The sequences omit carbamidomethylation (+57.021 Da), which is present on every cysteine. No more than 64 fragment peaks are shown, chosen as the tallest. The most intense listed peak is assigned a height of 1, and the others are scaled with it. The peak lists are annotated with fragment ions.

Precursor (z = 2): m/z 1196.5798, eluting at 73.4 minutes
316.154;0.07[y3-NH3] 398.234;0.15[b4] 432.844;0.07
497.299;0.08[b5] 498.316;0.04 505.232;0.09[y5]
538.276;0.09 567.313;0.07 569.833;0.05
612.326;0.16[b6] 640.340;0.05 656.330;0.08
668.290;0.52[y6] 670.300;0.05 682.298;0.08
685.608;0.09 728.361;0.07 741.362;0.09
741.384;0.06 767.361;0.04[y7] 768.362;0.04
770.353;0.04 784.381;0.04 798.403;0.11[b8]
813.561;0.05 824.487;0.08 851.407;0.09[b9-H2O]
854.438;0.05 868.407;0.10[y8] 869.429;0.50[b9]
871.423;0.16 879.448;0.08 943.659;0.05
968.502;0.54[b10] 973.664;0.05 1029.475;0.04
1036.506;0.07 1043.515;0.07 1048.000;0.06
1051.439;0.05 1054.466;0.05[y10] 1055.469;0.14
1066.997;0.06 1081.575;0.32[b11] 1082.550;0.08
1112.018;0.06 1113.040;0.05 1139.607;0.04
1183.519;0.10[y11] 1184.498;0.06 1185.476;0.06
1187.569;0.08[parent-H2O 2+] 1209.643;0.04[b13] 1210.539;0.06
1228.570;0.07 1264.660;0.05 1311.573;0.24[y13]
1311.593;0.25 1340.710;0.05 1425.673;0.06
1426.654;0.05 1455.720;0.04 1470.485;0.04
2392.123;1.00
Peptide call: AVQVVDDAAVLGAEDATVYGDSAR
Reliability: 99%
Mods: none
Formula: C101H162N28O39
Theoretical neutral mass: 2391.1554 Da
Precursor mass error: -4.3 ppm
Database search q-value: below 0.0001
Protein match: Protein KTI12 homolog (KTI12, Q148I5)
Organism: Bos taurus
Observed mass: 2391.145 Da

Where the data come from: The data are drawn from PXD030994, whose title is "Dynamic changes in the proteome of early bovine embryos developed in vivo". Sample from Bos taurus. Embryo pools lysed, reduced, alkylated and Trypsin/LysC digested with PreOmics iST kit; one embryo-equivalent (~300 ng) on Aurora C18 nanoLC column, 120 min gradient, timsTOF Pro DDA-PASEF; spectral counting quantification. Sample details: strain: Holstein (donor dams); material: pooled embryos; setting: developed in vivo; time: blastocyst. Enzyme: trypsin. These spectra were measured on timsTOF Pro.